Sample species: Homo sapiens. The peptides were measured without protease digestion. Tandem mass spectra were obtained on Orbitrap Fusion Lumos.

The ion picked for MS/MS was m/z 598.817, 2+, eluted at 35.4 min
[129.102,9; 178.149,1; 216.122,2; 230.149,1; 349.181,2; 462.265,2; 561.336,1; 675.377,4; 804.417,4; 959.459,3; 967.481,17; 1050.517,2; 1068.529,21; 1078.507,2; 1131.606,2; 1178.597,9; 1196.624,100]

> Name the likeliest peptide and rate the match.
KTYENVLSSR [0.99]

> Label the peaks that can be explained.
230.149 is b2 | 349.181 is y3 | 462.265 is y4 | 561.336 is y5 | 675.377 is y6 | 804.417 is y7 | 967.481 is y8 | 1050.517 is y9-H2O | 1068.529 is y9 | 1196.624 is precursor

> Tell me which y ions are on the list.
y3, y4, y5, y6, y7, y8 and y9.

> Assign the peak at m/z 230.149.
m/z 230.149 is labelled b2, which refers to the first 2 residues (KT), charge 1+.

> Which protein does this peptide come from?
Coiled-coil domain-containing protein 14 (CCDC14, Q49A88), residues 722 to 731.

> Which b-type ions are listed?
b2.